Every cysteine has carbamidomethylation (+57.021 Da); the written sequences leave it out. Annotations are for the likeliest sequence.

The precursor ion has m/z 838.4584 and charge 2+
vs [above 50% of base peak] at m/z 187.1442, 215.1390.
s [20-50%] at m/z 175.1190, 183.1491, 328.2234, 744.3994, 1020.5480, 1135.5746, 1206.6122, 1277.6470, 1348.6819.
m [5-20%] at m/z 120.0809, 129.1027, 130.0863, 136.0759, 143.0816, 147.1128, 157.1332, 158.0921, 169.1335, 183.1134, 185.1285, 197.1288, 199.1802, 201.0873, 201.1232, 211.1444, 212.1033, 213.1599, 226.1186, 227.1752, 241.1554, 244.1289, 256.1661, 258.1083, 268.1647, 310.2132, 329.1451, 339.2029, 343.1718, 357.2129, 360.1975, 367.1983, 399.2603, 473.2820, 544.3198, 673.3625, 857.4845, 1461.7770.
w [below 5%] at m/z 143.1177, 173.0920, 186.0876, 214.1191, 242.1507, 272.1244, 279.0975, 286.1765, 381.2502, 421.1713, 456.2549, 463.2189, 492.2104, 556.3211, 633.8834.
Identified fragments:
m/z 136.0759: imm(Y)
m/z 143.0816: int AA
m/z 157.1332: int IA-CO
m/z 158.0921: y1-NH3
m/z 173.0920: int AE-CO
m/z 175.1190: y1
m/z 185.1285: int IA
m/z 186.0876: int GQ
m/z 187.1442: a2
m/z 197.1288: b2-H2O
m/z 199.1802: int LI-CO
m/z 201.0873: int AE
m/z 214.1191: int AAA
m/z 215.1390: b2
m/z 227.1752: int LI
m/z 242.1507: int ALG
m/z 256.1661: int IAA
m/z 258.1083: int AAD
m/z 272.1244: int AEA
m/z 279.0975: int DY
m/z 310.2132: b3-H2O
m/z 328.2234: b3
m/z 329.1451: int AAAD
m/z 343.1718: y3-NH3
m/z 360.1975: y3
m/z 381.2502: b4-H2O
m/z 399.2603: b4
m/z 421.1713: int AADY
m/z 456.2549: y4-NH3
m/z 463.2189: int ADYI
m/z 473.2820: y4
m/z 544.3198: y5
m/z 673.3625: y6
m/z 744.3994: y7
m/z 857.4845: y8
m/z 1020.5480: y9
m/z 1135.5746: y10
m/z 1206.6122: y11
m/z 1277.6470: y12
m/z 1348.6819: y13
m/z 1461.7770: y14
Possible identities: {"TLIAAADYIAEALGQR": "confident"}
Modified residues: none
Formula: C74H122N20O24
Error: +4.9 ppm
Bonds covered: 13 of 15
Measured neutral mass: 1674.902 Da

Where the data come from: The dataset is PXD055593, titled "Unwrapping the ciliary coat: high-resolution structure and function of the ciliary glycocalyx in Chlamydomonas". The biological source of the sample is Chlamydomonas reinhardtii. Recorded for this sample: strain: M32; genotype: wild type; material: isolated cilia. The digesting enzyme was trypsin. Run on Q Exactive HF, fragmented with HCD.